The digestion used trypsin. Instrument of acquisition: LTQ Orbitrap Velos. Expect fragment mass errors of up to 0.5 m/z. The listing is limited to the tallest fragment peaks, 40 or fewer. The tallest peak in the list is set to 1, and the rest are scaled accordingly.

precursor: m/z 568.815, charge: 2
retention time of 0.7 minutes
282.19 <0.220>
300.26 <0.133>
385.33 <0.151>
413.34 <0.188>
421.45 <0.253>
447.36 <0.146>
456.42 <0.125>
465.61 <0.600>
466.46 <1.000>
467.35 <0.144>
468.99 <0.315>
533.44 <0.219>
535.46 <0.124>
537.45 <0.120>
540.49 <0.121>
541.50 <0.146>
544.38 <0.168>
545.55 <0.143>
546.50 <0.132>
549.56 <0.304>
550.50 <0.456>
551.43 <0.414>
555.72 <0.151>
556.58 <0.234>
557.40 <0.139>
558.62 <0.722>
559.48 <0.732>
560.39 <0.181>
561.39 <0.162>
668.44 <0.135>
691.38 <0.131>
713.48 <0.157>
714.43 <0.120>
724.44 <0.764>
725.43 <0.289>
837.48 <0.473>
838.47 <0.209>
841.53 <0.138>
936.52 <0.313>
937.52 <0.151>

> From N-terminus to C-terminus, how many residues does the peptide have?
Peptide length = 10 residues.

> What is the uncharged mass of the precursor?
That works out to 1135.615 Da: (m/z − 1.00728) × 2.

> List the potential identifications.
- ISVIYNSVNK | 98%

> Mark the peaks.
282.19	b3-H2O+
300.26	b3+
385.33	a4+
413.34	b4+
447.36	y4+
468.99	y8++
561.39	y5+
724.44	y6+
725.43	y6+ isotope
837.48	y7+
838.47	y7+ isotope
936.52	y8+
937.52	y8+ isotope